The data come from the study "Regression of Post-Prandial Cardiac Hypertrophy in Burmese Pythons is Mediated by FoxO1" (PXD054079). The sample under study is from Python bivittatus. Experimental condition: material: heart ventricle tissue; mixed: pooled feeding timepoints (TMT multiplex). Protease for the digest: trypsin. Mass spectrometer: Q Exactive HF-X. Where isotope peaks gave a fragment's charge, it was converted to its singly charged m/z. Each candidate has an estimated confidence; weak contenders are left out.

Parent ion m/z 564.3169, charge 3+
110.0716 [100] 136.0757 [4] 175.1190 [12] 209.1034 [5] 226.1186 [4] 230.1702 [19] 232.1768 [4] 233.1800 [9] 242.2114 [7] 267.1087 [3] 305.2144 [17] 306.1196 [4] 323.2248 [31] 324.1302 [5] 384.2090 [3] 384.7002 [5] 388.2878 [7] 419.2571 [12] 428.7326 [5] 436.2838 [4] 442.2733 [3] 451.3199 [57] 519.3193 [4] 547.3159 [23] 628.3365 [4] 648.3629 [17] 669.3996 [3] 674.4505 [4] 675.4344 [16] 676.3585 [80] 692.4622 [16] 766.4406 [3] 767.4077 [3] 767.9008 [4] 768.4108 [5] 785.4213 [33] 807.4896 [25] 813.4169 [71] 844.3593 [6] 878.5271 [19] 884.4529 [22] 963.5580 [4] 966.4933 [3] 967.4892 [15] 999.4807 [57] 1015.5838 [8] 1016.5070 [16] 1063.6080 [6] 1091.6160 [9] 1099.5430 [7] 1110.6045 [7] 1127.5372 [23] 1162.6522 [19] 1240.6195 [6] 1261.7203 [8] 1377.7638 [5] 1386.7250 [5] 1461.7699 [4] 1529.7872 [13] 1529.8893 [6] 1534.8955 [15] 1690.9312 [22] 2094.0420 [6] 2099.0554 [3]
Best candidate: [TMTpro]-NQEHADQLK[TMTpro]
Confidence: 99%
PTMs: a TMTpro tag on the N-terminus and a TMTpro tag on K9 | Molecular formula: C60[13C]14H121N17[15N]4O23 | Organism: Python bivittatus | Observed mass: 1689.929 Da | Residues whose order the peaks leave open: none
What each peak is: 110.0716 -> imm(H), 209.1034 -> int HA, 267.1087 -> int EH, 305.2144 -> whole tag, 324.1302 -> int HAD, 419.2571 -> b1, 451.3199 -> y1, 519.3193 -> a2, 547.3159 -> b2, 628.3365 -> y8-NH3^2, 648.3629 -> a3, 674.4505 -> y3-H2O, 675.4344 -> y3-NH3, 676.3585 -> b3, 692.4622 -> y3, 785.4213 -> a4, 807.4896 -> y4, 813.4169 -> b4, 878.5271 -> y5, 884.4529 -> b5, 999.4807 -> b6, 1015.5838 -> y6, 1099.5430 -> a7, 1127.5372 -> b7, 1240.6195 -> b8, 1690.9312 -> precursor